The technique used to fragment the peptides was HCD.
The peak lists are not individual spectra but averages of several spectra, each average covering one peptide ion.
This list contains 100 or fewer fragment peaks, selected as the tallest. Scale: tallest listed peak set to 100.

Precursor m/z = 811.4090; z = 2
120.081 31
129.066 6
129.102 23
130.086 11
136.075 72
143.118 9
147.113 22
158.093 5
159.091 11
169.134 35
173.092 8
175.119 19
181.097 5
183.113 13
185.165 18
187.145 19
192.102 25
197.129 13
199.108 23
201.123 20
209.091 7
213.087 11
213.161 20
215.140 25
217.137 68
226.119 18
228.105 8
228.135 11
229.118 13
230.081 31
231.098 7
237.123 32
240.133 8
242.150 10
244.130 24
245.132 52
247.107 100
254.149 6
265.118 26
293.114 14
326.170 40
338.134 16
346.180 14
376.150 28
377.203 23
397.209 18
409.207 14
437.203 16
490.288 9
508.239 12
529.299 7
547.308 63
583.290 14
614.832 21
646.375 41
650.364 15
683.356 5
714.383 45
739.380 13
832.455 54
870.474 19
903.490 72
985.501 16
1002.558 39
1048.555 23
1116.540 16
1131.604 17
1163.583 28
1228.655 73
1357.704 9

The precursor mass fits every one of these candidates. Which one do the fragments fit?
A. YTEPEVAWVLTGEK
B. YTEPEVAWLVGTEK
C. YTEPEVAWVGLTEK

The peptide is YTEPEVAWVGLTEK (C).

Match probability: 99%
Identified fragments: y1-18 (129.102), y1-17 (130.086), imm(Y) (136.075), y1 (147.113), imm(W) (159.091), internal LT-28 (187.145), internal LT-18 (197.129), internal EV-28 (201.123), internal TE-18 (213.087), internal LT (215.140), internal EV (229.118), internal TE (231.098), a2 (237.123), b2-18 (247.107), b2 (265.118), internal PEV (326.170), b3-18 (376.150), y3 (377.203), internal PEVA (397.209), y4 (490.288), y5-18 (529.299), y5 (547.308), internal PEVAW (583.290), y11^2 (614.832), y6 (646.375), y7 (832.455), y8 (903.490), y9 (1002.558), y10 (1131.604), y11 (1228.655), y12 (1357.704)